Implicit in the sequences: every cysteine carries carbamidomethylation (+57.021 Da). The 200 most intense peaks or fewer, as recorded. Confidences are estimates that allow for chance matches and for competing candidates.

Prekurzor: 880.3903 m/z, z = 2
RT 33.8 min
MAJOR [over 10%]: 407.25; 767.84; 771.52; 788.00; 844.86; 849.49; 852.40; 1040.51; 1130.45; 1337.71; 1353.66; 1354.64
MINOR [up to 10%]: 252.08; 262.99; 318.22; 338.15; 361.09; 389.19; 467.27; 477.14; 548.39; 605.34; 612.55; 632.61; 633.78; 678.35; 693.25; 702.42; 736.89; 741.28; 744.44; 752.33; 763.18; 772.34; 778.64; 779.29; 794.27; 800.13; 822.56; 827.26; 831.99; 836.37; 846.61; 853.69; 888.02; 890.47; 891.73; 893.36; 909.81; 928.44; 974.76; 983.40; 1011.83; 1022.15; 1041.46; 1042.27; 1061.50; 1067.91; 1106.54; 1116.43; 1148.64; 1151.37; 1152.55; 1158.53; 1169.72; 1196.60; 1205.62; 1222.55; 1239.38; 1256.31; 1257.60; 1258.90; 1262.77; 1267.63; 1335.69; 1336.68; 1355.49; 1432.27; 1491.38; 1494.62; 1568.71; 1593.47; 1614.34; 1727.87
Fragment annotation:
252.08: b3-H2O
318.22: y2-NH3
361.09: b7 2+
389.19: b4-H2O
407.25: b4
702.42: b7-H2O
741.28: y5
831.99: y14 2+
852.40: y6-H2O
890.47: b9
1040.51: y8
1041.46: y8 isotope
1130.45: b11-H2O
1148.64: b11
1152.55: y9-NH3
1169.72: y9
1262.77: b12
1335.69: y11-H2O
1336.68: y11-NH3
1353.66: y11
1354.64: y11 isotope
1568.71: b14-NH3
Interpretation: PATHPSEGLEENYCR (prob. 0.99)
Modified residues: only the fixed ones
Elemental formula: C73H110N22O27S
Monoisotopic mass: 1758.7631 Da
Bonds covered: 8 of 14
Protein: Plasminogen (PLG, P00747)
Location: 139-153
Taxon: Homo sapiens
Precursor neutral mass: 1758.766 Da
Specificity: one end was not made by the enzyme
Order not shown by the fragments: A2-H4, P5-S6, G8-L9, Y13-R15

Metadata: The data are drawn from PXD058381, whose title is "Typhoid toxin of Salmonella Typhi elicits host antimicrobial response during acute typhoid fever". Taxonomy: Homo sapiens. Sample details: material: blood plasma, immunodepleted of 14 abundant proteins. The proteins had been digested by trypsin. Setup: LTQ Orbitrap Elite, CID. MS2 resolution: low (0.5 m/z tolerance).